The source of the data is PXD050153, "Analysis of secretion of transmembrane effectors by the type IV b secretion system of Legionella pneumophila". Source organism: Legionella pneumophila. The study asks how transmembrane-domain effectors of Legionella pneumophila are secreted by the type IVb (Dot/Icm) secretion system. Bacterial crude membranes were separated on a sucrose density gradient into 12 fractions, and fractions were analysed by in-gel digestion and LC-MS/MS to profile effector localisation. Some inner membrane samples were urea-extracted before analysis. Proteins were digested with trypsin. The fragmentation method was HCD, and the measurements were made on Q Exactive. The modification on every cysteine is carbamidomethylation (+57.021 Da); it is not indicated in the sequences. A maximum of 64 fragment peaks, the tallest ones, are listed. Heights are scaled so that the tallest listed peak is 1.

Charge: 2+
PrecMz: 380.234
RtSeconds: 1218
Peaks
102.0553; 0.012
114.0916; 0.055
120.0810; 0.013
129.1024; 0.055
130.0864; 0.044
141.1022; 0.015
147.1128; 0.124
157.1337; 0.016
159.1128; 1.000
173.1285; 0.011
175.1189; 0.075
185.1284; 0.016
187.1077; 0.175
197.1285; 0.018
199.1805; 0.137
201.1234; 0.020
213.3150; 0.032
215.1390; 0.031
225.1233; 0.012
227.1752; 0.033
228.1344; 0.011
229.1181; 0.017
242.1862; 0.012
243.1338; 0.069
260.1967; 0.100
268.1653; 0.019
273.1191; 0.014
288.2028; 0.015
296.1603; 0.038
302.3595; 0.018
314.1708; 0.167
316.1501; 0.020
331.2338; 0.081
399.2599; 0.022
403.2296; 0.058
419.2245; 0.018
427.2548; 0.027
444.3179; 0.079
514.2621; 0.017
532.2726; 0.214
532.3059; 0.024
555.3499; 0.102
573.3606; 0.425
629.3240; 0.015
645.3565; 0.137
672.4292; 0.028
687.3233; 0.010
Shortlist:
#1 SVELAIK (confident)
Molecular formula: C34H62N8O11
Monoisotopic mass: 758.4538 Da
Matched intensity: 73%
Cleavages seen: 6 of 6
Precursor neutral mass: 758.453 Da
Residues whose order the peaks leave open: none
Ion assignments:
m/z 159.1128: a2
m/z 573.3606: y5
m/z 187.1077: b2
m/z 314.1708: internal ELA
m/z 147.1128: y1
m/z 555.3499: y5-H2O
m/z 260.1967: y2
m/z 331.2338: y3
m/z 444.3179: y4
m/z 243.1338: internal EL
m/z 129.1024: y1-H2O
m/z 130.0864: y1-NH3
m/z 296.1603: internal ELA-H2O
m/z 215.1390: internal EL-CO
m/z 672.4292: y6
m/z 427.2548: internal ELAI
m/z 316.1501: b3
m/z 201.1234: internal VE-CO
m/z 229.1181: internal VE
m/z 185.1284: internal LA
m/z 157.1337: internal LA-CO
m/z 225.1233: internal EL-H2O
m/z 102.0553: imm(E)
m/z 242.1862: y2-H2O